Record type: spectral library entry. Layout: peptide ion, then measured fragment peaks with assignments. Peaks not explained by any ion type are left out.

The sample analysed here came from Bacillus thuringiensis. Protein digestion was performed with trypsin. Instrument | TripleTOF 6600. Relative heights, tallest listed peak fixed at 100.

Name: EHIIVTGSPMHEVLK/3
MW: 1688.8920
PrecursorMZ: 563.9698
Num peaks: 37
110.071 35 H immonium
129.101 31 y(1)-H2O
130.086 38 y(1)-NH3
147.113 38 y(1)
199.180 16 internal II-CO
227.173 20 internal II
229.116 14 internal EV
249.098 39 b(2)-H2O
260.196 10 y(2)
267.108 100 b(2)
362.182 36 b(3)-H2O
380.192 71 b(3)
427.235 31 y(7)++
475.266 25 b(4)-H2O
488.302 28 y(4)
490.251 10 y(9)-H2O++
493.277 30 b(4)
574.339 16 b(5)-H2O
592.343 30 b(5)
594.268 19 internal PMHEV
607.358 10 y(5)-H2O
625.365 37 y(5)
707.353 23 internal PMHEVL
715.860 11 b(13)++
732.408 17 b(7)-H2O
756.400 25 y(6)
819.442 26 b(8)-H2O
835.440 9 y(7)-H2O
837.440 23 b(8)
853.458 79 y(7)
940.485 11 y(8)
997.514 59 y(9)
1080.541 11 y(10)-H2O
1098.558 46 y(10)
1197.631 19 y(11)
1423.785 17 y(13)
1560.854 10 y(14)
Estimated confidence: 0.99

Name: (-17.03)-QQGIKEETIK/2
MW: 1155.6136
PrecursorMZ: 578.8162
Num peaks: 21
129.102 6 y(1)-H2O
130.084 6 y(1)-NH3
147.114 6 y(1)
260.197 1 y(2)
297.118 3 b(3)
361.245 1 y(3)
382.209 3 a(4)
410.203 2 b(4)
490.289 3 y(4)
570.294 1 parent-NH3++
601.319 2 y(5)-H2O
619.331 5 y(5)
667.334 1 b(6)
747.425 8 y(6)
796.385 3 b(7)
879.420 2 b(8)-H2O
897.435 3 b(8)
917.523 3 y(8)
992.503 2 b(9)-H2O
1010.527 4 b(9)
1156.620 100 parent
Estimated confidence: 0.99

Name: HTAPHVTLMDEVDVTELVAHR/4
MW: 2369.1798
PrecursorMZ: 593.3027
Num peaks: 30
104.053 14 M immonium
110.071 85 H immonium
175.118 40 y(1)
239.111 21 b(2)
272.636 23 b(5)++
295.148 14 y(2)-NH3
344.147 14 internal DEV
383.216 68 y(3)
482.286 79 y(4)
516.268 11 a(5)
543.267 21 b(10)-H2O++
544.262 41 b(5)
552.265 34 b(10)++
595.370 97 y(5)
643.339 29 b(6)
683.343 12 y(12)-NH3++
723.839 53 b(13)++
724.408 100 y(6)
825.456 95 y(7)
839.458 25 b(8)-H2O
864.439 9 y(15)++
924.530 30 y(8)
1039.559 64 y(9)
1232.571 23 b(11)
1249.648 7 y(11)-H2O
1267.679 9 y(11)
1382.681 9 y(12)
1428.674 16 b(13)-H2O
1446.657 15 b(13)
1628.774 21 b(15)-H2O
Estimated confidence: 0.99

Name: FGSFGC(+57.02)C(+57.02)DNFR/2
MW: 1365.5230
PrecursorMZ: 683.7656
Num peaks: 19
120.081 53 F immonium
175.122 13 y(1)
205.097 32 b(2)
264.135 5 a(3)
274.119 14 b(3)-H2O
292.132 22 b(3)
349.150 5 internal GSFG
421.187 6 b(4)-H2O
436.231 19 y(3)
538.214 10 y(8)++
551.260 10 y(4)
711.282 32 y(5)
871.315 28 y(6)
913.280 12 b(8)-H2O
928.341 100 y(7)
1075.414 27 y(8)
1144.426 9 y(9)-H2O
1162.438 16 y(9)
1219.474 22 y(10)
Estimated confidence: 0.99

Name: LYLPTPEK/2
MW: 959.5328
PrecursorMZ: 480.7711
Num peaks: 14
129.102 12 y(1)-H2O
136.076 28 Y immonium
147.113 15 y(1)
249.160 76 a(2)
276.155 5 y(2)
277.155 75 b(2)
342.700 6 y(6)++
373.207 34 y(3)
390.236 10 b(3)
474.251 11 y(4)
553.297 19 y(5)-H2O
571.308 91 y(5)
684.393 100 y(6)
847.451 28 y(7)
Estimated confidence: 0.99